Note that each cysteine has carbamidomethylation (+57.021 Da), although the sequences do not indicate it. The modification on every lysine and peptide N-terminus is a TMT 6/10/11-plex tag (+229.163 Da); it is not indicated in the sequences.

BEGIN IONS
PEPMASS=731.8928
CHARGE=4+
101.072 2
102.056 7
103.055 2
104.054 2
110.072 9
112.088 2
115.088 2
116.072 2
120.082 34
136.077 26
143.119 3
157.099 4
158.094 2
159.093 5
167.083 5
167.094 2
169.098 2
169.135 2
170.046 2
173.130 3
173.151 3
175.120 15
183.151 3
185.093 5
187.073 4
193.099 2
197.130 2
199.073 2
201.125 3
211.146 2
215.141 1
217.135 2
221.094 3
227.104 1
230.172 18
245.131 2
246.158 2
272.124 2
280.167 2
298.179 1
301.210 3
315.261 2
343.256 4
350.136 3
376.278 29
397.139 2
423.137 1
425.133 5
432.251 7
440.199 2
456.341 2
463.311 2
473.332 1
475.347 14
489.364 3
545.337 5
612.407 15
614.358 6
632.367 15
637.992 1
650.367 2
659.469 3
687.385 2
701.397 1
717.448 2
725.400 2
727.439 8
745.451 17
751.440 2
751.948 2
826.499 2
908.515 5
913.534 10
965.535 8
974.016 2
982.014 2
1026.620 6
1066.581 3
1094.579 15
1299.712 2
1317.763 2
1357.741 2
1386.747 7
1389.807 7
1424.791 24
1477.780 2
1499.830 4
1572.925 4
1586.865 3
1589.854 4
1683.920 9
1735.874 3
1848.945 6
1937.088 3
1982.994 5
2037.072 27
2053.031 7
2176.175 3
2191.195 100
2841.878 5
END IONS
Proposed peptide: AMISIYGEFPSLSGSELSDVHVK
Match probability: 0.99
Mods: only the fixed ones
Monoisotopic mass: 2923.5407 Da
Cleavages seen: 19 of 22
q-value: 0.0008
Neutral mass: 2923.542 Da
Fragment annotation:
  102.056 imm. E
  104.054 imm. M
  110.072 imm. H
  120.082 imm. F
  136.077 imm. Y
  157.099 int PS-CO
  167.083 int PS-H2O
  173.130 int IS-CO
  185.093 int PS
  187.073 int GE
  193.099 int YG-CO
  201.125 int IS
  221.094 int YG
  230.172 whole tag
  245.131 int MI
  280.167 int PSL-H2O
  298.179 int PSL
  301.210 b1+
  350.136 int YGE
  376.278 y1+
  432.251 b2+
  475.347 y2+
  545.337 b3+
  612.407 y3+
  614.358 b4-H2O+
  632.367 b4+
  650.367 y10++
  727.439 b5-H2O+
  745.451 b5+
  826.499 y5+
  908.515 b6+
  913.534 y6+
  965.535 b7+
  1026.620 y7+
  1066.581 a8+
  1094.579 b8+
  1299.712 y10+
  1386.747 y11+
  1499.830 y12+
  1586.865 y13+
  1683.920 y14+

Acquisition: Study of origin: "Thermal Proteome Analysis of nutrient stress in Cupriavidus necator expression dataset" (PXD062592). The specimen is from Cupriavidus necator H16. Experimental condition: strain: H16; material: cells. The peptides result from digestion with trypsin. Instrument of acquisition: Q Exactive. Note that fragments of known charge are reported as if singly charged.